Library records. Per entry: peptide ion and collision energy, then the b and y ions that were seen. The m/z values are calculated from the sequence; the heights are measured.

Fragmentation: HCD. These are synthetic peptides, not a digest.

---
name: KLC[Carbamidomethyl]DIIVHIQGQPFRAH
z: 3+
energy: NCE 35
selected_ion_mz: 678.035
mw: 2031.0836
data:
- mz: 156.077
  intensity: 100
  ion: "y1+"
- mz: 227.114
  intensity: 5
  ion: "y2+"
- mz: 242.186
  intensity: 8
  ion: "b2+"
- mz: 383.215
  intensity: 3
  ion: "y3+"
- mz: 490.273
  intensity: 35
  ion: "b8++"
- mz: 517.244
  intensity: 7
  ion: "b4+"
- mz: 527.283
  intensity: 4
  ion: "y9++"
- mz: 530.283
  intensity: 2
  ion: "y4+"
- mz: 546.815
  intensity: 4
  ion: "b9++"
- mz: 595.812
  intensity: 14
  ion: "y10++"
- mz: 610.845
  intensity: 3
  ion: "b10++"
- mz: 627.336
  intensity: 33
  ion: "y5+"
- mz: 630.328
  intensity: 8
  ion: "b5+"
- mz: 645.347
  intensity: 6
  ion: "y11++"
- mz: 701.889
  intensity: 5
  ion: "y12++"
- mz: 703.385
  intensity: 5
  ion: "b12++"
- mz: 743.412
  intensity: 11
  ion: "b6+"
- mz: 758.431
  intensity: 6
  ion: "y13++"
- mz: 812.416
  intensity: 31
  ion: "y7+"
- mz: 815.944
  intensity: 6
  ion: "y14++"
- mz: 825.445
  intensity: 4
  ion: "b14++"
- mz: 842.480
  intensity: 29
  ion: "b7+"
- mz: 895.960
  intensity: 15
  ion: "y15++"
- mz: 940.475
  intensity: 43
  ion: "y8+"
- mz: 952.502
  intensity: 11
  ion: "y16++"
- mz: 979.539
  intensity: 8
  ion: "b8+"
- mz: 1053.559
  intensity: 25
  ion: "y9+"
- mz: 1190.618
  intensity: 14
  ion: "y10+"
- mz: 1289.686
  intensity: 6
  ion: "y11+"

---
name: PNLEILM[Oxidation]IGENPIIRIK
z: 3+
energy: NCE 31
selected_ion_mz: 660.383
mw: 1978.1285
data:
- mz: 147.113
  intensity: 44
  ion: "y1+"
- mz: 212.103
  intensity: 97
  ion: "b2+"
- mz: 325.187
  intensity: 43
  ion: "b3+"
- mz: 370.263
  intensity: 34
  ion: "y6++"
- mz: 416.298
  intensity: 25
  ion: "y3+"
- mz: 427.285
  intensity: 18
  ion: "y7++"
- mz: 454.230
  intensity: 42
  ion: "b4+"
- mz: 520.317
  intensity: 20
  ion: "y9++"
- mz: 529.382
  intensity: 31
  ion: "y4+"
- mz: 567.314
  intensity: 56
  ion: "b5+"
- mz: 576.859
  intensity: 16
  ion: "y10++"
- mz: 650.376
  intensity: 18
  ion: "y11++"
- mz: 680.398
  intensity: 53
  ion: "b6+"
- mz: 706.918
  intensity: 50
  ion: "y12++"
- mz: 739.519
  intensity: 100
  ion: "y6+"
- mz: 763.460
  intensity: 51
  ion: "y13++"
- mz: 827.433
  intensity: 53
  ion: "b7+"
- mz: 827.982
  intensity: 70
  ion: "y14++"
- mz: 853.562
  intensity: 47
  ion: "y7+"
- mz: 860.477
  intensity: 23
  ion: "b15++"
- mz: 884.524
  intensity: 64
  ion: "y15++"
- mz: 941.545
  intensity: 67
  ion: "y16++"
- mz: 1039.626
  intensity: 45
  ion: "y9+"

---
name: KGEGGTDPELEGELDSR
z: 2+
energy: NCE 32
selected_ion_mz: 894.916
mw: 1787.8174
data:
- mz: 175.119
  intensity: 4
  ion: "y1+"
- mz: 186.124
  intensity: 2
  ion: "b2+"
- mz: 262.151
  intensity: 62
  ion: "y2+"
- mz: 315.166
  intensity: 8
  ion: "b3+"
- mz: 372.188
  intensity: 3
  ion: "b4+"
- mz: 377.178
  intensity: 4
  ion: "y3+"
- mz: 429.209
  intensity: 4
  ion: "b5+"
- mz: 490.262
  intensity: 7
  ion: "y4+"
- mz: 530.257
  intensity: 4
  ion: "b6+"
- mz: 572.778
  intensity: 3
  ion: "y10++"
- mz: 619.305
  intensity: 1
  ion: "y5+"
- mz: 630.291
  intensity: 1
  ion: "y11++"
- mz: 645.284
  intensity: 68
  ion: "b7+"
- mz: 676.326
  intensity: 18
  ion: "y6+"
- mz: 742.337
  intensity: 1
  ion: "b8+"
- mz: 802.358
  intensity: 1
  ion: "y15++"
- mz: 805.369
  intensity: 10
  ion: "y7+"
- mz: 830.868
  intensity: 1
  ion: "y16++"
- mz: 871.379
  intensity: 4
  ion: "b9+"
- mz: 918.453
  intensity: 10
  ion: "y8+"
- mz: 984.463
  intensity: 4
  ion: "b10+"
- mz: 1047.495
  intensity: 3
  ion: "y9+"
- mz: 1113.506
  intensity: 5
  ion: "b11+"
- mz: 1144.548
  intensity: 100
  ion: "y10+"
- mz: 1170.527
  intensity: 1
  ion: "b12+"
- mz: 1259.575
  intensity: 8
  ion: "y11+"
- mz: 1299.570
  intensity: 2
  ion: "b13+"
- mz: 1360.623
  intensity: 3
  ion: "y12+"
- mz: 1412.654
  intensity: 1
  ion: "b14+"
- mz: 1417.644
  intensity: 4
  ion: "y13+"
- mz: 1474.666
  intensity: 8
  ion: "y14+"
- mz: 1527.681
  intensity: 10
  ion: "b15+"
- mz: 1603.708
  intensity: 2
  ion: "y15+"
- mz: 1660.730
  intensity: 8
  ion: "y16+"

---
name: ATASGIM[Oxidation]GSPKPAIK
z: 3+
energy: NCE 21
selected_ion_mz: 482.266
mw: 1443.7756
data:
- mz: 147.113
  intensity: 1
  ion: "y1+"
- mz: 173.092
  intensity: 25
  ion: "b2+"
- mz: 244.129
  intensity: 1
  ion: "b3+"
- mz: 260.197
  intensity: 1
  ion: "y2+"
- mz: 327.221
  intensity: 1
  ion: "y6++"
- mz: 331.161
  intensity: 2
  ion: "b4+"
- mz: 370.737
  intensity: 1
  ion: "y7++"
- mz: 388.183
  intensity: 1
  ion: "b5+"
- mz: 399.248
  intensity: 1
  ion: "y8++"
- mz: 428.287
  intensity: 1
  ion: "y4+"
- mz: 472.765
  intensity: 2
  ion: "y9++"
- mz: 501.267
  intensity: 1
  ion: "b6+"
- mz: 529.307
  intensity: 3
  ion: "y10++"
- mz: 557.818
  intensity: 14
  ion: "y11++"
- mz: 601.334
  intensity: 38
  ion: "y12++"
- mz: 636.853
  intensity: 100
  ion: "y13++"
- mz: 648.302
  intensity: 1
  ion: "b7+"
- mz: 649.842
  intensity: 1
  ion: "b14++"
- mz: 653.434
  intensity: 1
  ion: "y6+"
- mz: 687.376
  intensity: 6
  ion: "y14++"
- mz: 705.324
  intensity: 1
  ion: "b8+"
- mz: 740.466
  intensity: 1
  ion: "y7+"
- mz: 797.488
  intensity: 1
  ion: "y8+"
- mz: 944.523
  intensity: 1
  ion: "y9+"

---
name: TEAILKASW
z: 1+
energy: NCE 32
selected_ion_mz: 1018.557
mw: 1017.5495
data:
- mz: 205.097
  intensity: 3
  ion: "y1+"
- mz: 231.098
  intensity: 23
  ion: "b2+"
- mz: 292.129
  intensity: 5
  ion: "y2+"
- mz: 302.135
  intensity: 100
  ion: "b3+"
- mz: 415.219
  intensity: 72
  ion: "b4+"
- mz: 491.261
  intensity: 35
  ion: "y4+"
- mz: 528.303
  intensity: 17
  ion: "b5+"
- mz: 604.345
  intensity: 18
  ion: "y5+"
- mz: 656.398
  intensity: 5
  ion: "b6+"
- mz: 717.429
  intensity: 3
  ion: "y6+"
- mz: 727.435
  intensity: 45
  ion: "b7+"
- mz: 788.466
  intensity: 3
  ion: "y7+"
- mz: 814.467
  intensity: 15
  ion: "b8+"

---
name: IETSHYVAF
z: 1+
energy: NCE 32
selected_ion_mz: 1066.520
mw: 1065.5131
data:
- mz: 568.273
  intensity: 57
  ion: "b5+"
- mz: 636.314
  intensity: 12
  ion: "y5+"
- mz: 731.336
  intensity: 100
  ion: "b6+"
- mz: 830.404
  intensity: 44
  ion: "b7+"
- mz: 901.441
  intensity: 16
  ion: "b8+"

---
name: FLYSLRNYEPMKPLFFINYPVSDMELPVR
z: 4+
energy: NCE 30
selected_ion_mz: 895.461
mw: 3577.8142
data:
- mz: 175.119
  intensity: 10
  ion: "y1+"
- mz: 261.160
  intensity: 25
  ion: "b2+"
- mz: 274.187
  intensity: 2
  ion: "y2+"
- mz: 371.240
  intensity: 41
  ion: "y3+"
- mz: 372.707
  intensity: 1
  ion: "y6++"
- mz: 424.223
  intensity: 4
  ion: "b3+"
- mz: 473.737
  intensity: 1
  ion: "y8++"
- mz: 484.324
  intensity: 28
  ion: "y4+"
- mz: 511.255
  intensity: 2
  ion: "b4+"
- mz: 529.277
  intensity: 2
  ion: "b8++"
- mz: 571.797
  intensity: 82
  ion: "y10++"
- mz: 593.798
  intensity: 12
  ion: "b9++"
- mz: 613.367
  intensity: 24
  ion: "y5+"
- mz: 624.339
  intensity: 1
  ion: "b5+"
- mz: 633.999
  intensity: 1
  ion: "b15+++"
- mz: 642.325
  intensity: 2
  ion: "b10++"
- mz: 653.329
  intensity: 16
  ion: "y11++"
- mz: 683.022
  intensity: 3
  ion: "b16+++"
- mz: 744.407
  intensity: 23
  ion: "y6+"
- mz: 758.731
  intensity: 1
  ion: "b18+++"
- mz: 780.440
  intensity: 6
  ion: "b6+"
- mz: 798.418
  intensity: 3
  ion: "y20+++"
- mz: 813.085
  intensity: 7
  ion: "b19+++"
- mz: 820.419
  intensity: 3
  ion: "b13++"
- mz: 841.432
  intensity: 1
  ion: "y21+++"
- mz: 859.434
  intensity: 23
  ion: "y7+"
- mz: 876.961
  intensity: 2
  ion: "b14++"
- mz: 878.459
  intensity: 3
  ion: "b21+++"
- mz: 895.787
  intensity: 9
  ion: "y22+++"
- mz: 946.466
  intensity: 70
  ion: "y8+"
- mz: 950.495
  intensity: 7
  ion: "b15++"
- mz: 1023.529
  intensity: 4
  ion: "y25+++"
- mz: 1024.029
  intensity: 13
  ion: "b16++"
- mz: 1032.506
  intensity: 1
  ion: "b25+++"
- mz: 1045.535
  intensity: 22
  ion: "y9+"
- mz: 1057.547
  intensity: 7
  ion: "b8+"
- mz: 1080.571
  intensity: 9
  ion: "b17++"
- mz: 1137.593
  intensity: 35
  ion: "b18++"
- mz: 1142.587
  intensity: 100
  ion: "y10+"
- mz: 1144.589
  intensity: 24
  ion: "y28+++"
- mz: 1186.589
  intensity: 58
  ion: "b9+"
- mz: 1197.123
  intensity: 1
  ion: "y20++"
- mz: 1219.124
  intensity: 11
  ion: "b19++"
- mz: 1283.642
  intensity: 2
  ion: "b10+"
- mz: 1305.651
  intensity: 5
  ion: "y11+"
- mz: 1414.682
  intensity: 12
  ion: "b11+"
- mz: 1418.214
  intensity: 2
  ion: "b23++"
- mz: 1419.694
  intensity: 6
  ion: "y12+"
- mz: 1542.777
  intensity: 6
  ion: "b12+"

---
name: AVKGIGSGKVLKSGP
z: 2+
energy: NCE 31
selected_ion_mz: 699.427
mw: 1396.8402
data:
- mz: 116.071
  intensity: 100
  ion: "y1+"
- mz: 171.113
  intensity: 9
  ion: "b2+"
- mz: 173.092
  intensity: 11
  ion: "y2+"
- mz: 260.124
  intensity: 13
  ion: "y3+"
- mz: 299.208
  intensity: 14
  ion: "b3+"
- mz: 356.229
  intensity: 29
  ion: "b4+"
- mz: 388.219
  intensity: 26
  ion: "y4+"
- mz: 469.313
  intensity: 27
  ion: "b5+"
- mz: 501.303
  intensity: 12
  ion: "y5+"
- mz: 505.821
  intensity: 5
  ion: "b11++"
- mz: 550.327
  intensity: 10
  ion: "y12++"
- mz: 569.869
  intensity: 24
  ion: "b12++"
- mz: 613.385
  intensity: 22
  ion: "b13++"
- mz: 614.375
  intensity: 97
  ion: "y13++"
- mz: 641.896
  intensity: 27
  ion: "b14++"
- mz: 663.909
  intensity: 6
  ion: "y14++"
- mz: 785.488
  intensity: 10
  ion: "y8+"
- mz: 872.520
  intensity: 9
  ion: "y9+"
- mz: 897.552
  intensity: 7
  ion: "b10+"
- mz: 929.541
  intensity: 52
  ion: "y10+"
- mz: 1010.636
  intensity: 16
  ion: "b11+"
- mz: 1042.625
  intensity: 10
  ion: "y11+"
- mz: 1099.647
  intensity: 44
  ion: "y12+"
- mz: 1138.731
  intensity: 9
  ion: "b12+"
- mz: 1227.742
  intensity: 9
  ion: "y13+"

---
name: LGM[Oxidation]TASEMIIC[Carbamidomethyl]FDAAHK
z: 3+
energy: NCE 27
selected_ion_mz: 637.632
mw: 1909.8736
data:
- mz: 147.113
  intensity: 27
  ion: "y1+"
- mz: 171.113
  intensity: 100
  ion: "b2+"
- mz: 284.172
  intensity: 5
  ion: "y2+"
- mz: 318.148
  intensity: 14
  ion: "b3+"
- mz: 424.690
  intensity: 14
  ion: "y7++"
- mz: 426.246
  intensity: 14
  ion: "y4+"
- mz: 481.232
  intensity: 32
  ion: "y8++"
- mz: 490.233
  intensity: 5
  ion: "b5+"
- mz: 541.273
  intensity: 9
  ion: "y5+"
- mz: 688.341
  intensity: 34
  ion: "y6+"
- mz: 706.308
  intensity: 8
  ion: "b7+"
- mz: 711.331
  intensity: 19
  ion: "y12++"
- mz: 746.850
  intensity: 22
  ion: "y13++"
- mz: 797.374
  intensity: 37
  ion: "y14++"
- mz: 837.348
  intensity: 32
  ion: "b8+"
- mz: 848.372
  intensity: 95
  ion: "y7+"
- mz: 870.891
  intensity: 13
  ion: "y15++"
- mz: 899.402
  intensity: 46
  ion: "y16++"
- mz: 950.432
  intensity: 27
  ion: "b9+"
- mz: 961.456
  intensity: 74
  ion: "y8+"
- mz: 1074.540
  intensity: 15
  ion: "y9+"
- mz: 1205.581
  intensity: 6
  ion: "y10+"

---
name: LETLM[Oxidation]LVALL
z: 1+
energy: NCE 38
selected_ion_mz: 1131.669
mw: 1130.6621
data:
- mz: 243.134
  intensity: 100
  ion: "b2+"
- mz: 344.182
  intensity: 96
  ion: "b3+"
- mz: 457.266
  intensity: 38
  ion: "b4+"
- mz: 604.301
  intensity: 24
  ion: "b5+"

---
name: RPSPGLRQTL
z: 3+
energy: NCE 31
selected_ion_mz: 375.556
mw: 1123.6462
data:
- mz: 132.102
  intensity: 49
  ion: "y1+"
- mz: 254.161
  intensity: 84
  ion: "b2+"
- mz: 341.193
  intensity: 100
  ion: "b3+"
- mz: 382.730
  intensity: 54
  ion: "b7++"
- mz: 446.759
  intensity: 31
  ion: "b8++"
- mz: 495.267
  intensity: 57
  ion: "b5+"
- mz: 517.309
  intensity: 25
  ion: "y4+"
- mz: 608.352
  intensity: 29
  ion: "b6+"
- mz: 687.415
  intensity: 48
  ion: "y6+"

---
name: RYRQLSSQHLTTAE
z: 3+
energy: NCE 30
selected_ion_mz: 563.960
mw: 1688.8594
data:
- mz: 148.060
  intensity: 43
  ion: "y1+"
- mz: 219.098
  intensity: 30
  ion: "y2+"
- mz: 320.145
  intensity: 9
  ion: "y3+"
- mz: 421.193
  intensity: 5
  ion: "y4+"
- mz: 510.273
  intensity: 21
  ion: "b8++"
- mz: 578.802
  intensity: 100
  ion: "b9++"
- mz: 635.344
  intensity: 54
  ion: "b10++"
- mz: 685.855
  intensity: 32
  ion: "y12++"
- mz: 685.868
  intensity: 32
  ion: "b11++"
- mz: 736.392
  intensity: 22
  ion: "b12++"
- mz: 771.910
  intensity: 18
  ion: "b13++"

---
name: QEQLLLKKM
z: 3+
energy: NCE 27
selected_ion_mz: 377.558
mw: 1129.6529
data:
- mz: 150.058
  intensity: 32
  ion: "y1+"
- mz: 203.628
  intensity: 4
  ion: "y3++"
- mz: 258.108
  intensity: 17
  ion: "b2+"
- mz: 260.170
  intensity: 25
  ion: "y4++"
- mz: 278.153
  intensity: 74
  ion: "y2+"
- mz: 316.712
  intensity: 68
  ion: "y5++"
- mz: 373.254
  intensity: 51
  ion: "y6++"
- mz: 386.167
  intensity: 13
  ion: "b3+"
- mz: 406.248
  intensity: 67
  ion: "y3+"
- mz: 437.283
  intensity: 26
  ion: "y7++"
- mz: 491.308
  intensity: 69
  ion: "b8++"
- mz: 499.251
  intensity: 15
  ion: "b4+"
- mz: 501.804
  intensity: 11
  ion: "y8++"
- mz: 519.332
  intensity: 100
  ion: "y4+"
- mz: 632.416
  intensity: 46
  ion: "y5+"
- mz: 745.500
  intensity: 9
  ion: "y6+"
- mz: 853.514
  intensity: 4
  ion: "b7+"

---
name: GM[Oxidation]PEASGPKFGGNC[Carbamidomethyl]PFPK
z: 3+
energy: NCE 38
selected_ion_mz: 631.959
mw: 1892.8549
data:
- mz: 147.113
  intensity: 23
  ion: "y1+"
- mz: 205.064
  intensity: 21
  ion: "b2+"
- mz: 244.166
  intensity: 100
  ion: "y2+"
- mz: 391.234
  intensity: 5
  ion: "y3+"
- mz: 488.287
  intensity: 19
  ion: "y4+"
- mz: 624.813
  intensity: 2
  ion: "y11++"
- mz: 648.317
  intensity: 7
  ion: "y5+"
- mz: 653.324
  intensity: 6
  ion: "y12++"
- mz: 696.840
  intensity: 10
  ion: "y13++"
- mz: 732.359
  intensity: 12
  ion: "y14++"
- mz: 762.360
  intensity: 7
  ion: "y6+"
- mz: 796.880
  intensity: 7
  ion: "y15++"
- mz: 819.382
  intensity: 9
  ion: "y7+"
- mz: 845.406
  intensity: 18
  ion: "y16++"
- mz: 876.403
  intensity: 26
  ion: "y8+"
- mz: 1023.472
  intensity: 23
  ion: "y9+"
- mz: 1151.567
  intensity: 3
  ion: "y10+"
- mz: 1248.619
  intensity: 8
  ion: "y11+"
- mz: 1305.641
  intensity: 6
  ion: "y12+"